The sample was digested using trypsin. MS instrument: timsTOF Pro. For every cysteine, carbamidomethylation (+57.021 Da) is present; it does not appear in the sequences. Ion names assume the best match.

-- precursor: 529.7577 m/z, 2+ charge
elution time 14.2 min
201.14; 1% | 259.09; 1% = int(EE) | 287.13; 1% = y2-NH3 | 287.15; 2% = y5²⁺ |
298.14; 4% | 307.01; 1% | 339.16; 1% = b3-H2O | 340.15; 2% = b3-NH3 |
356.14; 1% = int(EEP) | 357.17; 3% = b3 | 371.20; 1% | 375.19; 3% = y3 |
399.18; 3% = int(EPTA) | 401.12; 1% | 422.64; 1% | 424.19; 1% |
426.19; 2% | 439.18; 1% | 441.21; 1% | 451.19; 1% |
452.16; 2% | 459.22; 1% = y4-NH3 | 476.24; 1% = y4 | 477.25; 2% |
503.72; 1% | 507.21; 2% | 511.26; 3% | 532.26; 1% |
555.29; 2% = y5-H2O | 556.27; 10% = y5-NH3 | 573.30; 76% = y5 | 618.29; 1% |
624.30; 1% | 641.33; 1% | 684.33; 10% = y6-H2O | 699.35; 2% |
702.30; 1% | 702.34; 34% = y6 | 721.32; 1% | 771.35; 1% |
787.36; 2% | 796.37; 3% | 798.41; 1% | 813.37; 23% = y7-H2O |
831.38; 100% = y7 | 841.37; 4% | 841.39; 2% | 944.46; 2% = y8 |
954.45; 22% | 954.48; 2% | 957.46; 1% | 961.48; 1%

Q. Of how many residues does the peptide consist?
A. The peptide is 9 residues long.

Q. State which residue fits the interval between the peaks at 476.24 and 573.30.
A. The gap equals 97.06 and corresponds to proline (P), which has a residue mass of 97.05.

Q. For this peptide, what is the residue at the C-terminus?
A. R (arginine).

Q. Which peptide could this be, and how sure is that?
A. NIEEPTAER
Chance of being right: 99%

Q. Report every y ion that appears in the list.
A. y3, y4, y5, y6, y7 and y8.